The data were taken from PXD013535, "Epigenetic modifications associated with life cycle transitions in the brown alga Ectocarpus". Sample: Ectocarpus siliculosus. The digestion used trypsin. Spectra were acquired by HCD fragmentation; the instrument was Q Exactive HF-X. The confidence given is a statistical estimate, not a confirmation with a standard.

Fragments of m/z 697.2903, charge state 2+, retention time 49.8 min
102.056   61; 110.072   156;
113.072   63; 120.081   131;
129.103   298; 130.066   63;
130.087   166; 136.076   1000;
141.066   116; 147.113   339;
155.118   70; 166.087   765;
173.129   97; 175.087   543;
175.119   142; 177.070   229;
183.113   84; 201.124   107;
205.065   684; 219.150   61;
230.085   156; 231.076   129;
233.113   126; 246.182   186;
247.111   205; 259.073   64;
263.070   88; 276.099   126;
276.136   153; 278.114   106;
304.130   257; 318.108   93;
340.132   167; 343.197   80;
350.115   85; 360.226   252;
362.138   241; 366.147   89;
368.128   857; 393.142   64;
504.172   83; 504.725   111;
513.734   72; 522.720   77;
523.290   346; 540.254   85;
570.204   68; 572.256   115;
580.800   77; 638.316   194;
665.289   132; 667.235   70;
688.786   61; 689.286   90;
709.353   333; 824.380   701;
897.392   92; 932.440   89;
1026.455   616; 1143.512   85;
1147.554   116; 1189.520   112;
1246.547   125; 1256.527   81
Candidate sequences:
  M[Oxidation]GYW[Oxidation]DADYNVK [0.90]
PTMs: oxidation on M1 and oxidation on W4
Molecular formula: C62H84N14O21S
Monoisotopic mass: 1392.5656 Da
Bond coverage: 10 of 10
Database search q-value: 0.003
Neutral mass: 1392.566 Da
What each peak is:
y1-18 129.103
y1-17 130.087
imm(Y) 136.076
b2-64 141.066
y1 147.113
a2 177.070
b2 205.065
y2 246.182
internal-YN 278.114
b3-64 304.130
internal-W[Oxidation]D 318.108
a3 340.132
y3-17 343.197
b3-18 350.115
y3 360.226
internal-YW[Oxidation] 366.147
b3 368.128
internal-DYN 393.142
internal-W[Oxidation]DAD 504.172
y8-18^2 504.725
y8^2 513.734
y4 523.290
b4 570.204
y5 638.316
precursor-64^2 665.289
y6 709.353
y7 824.380
y8 1026.455
y9 1189.520
y10 1246.547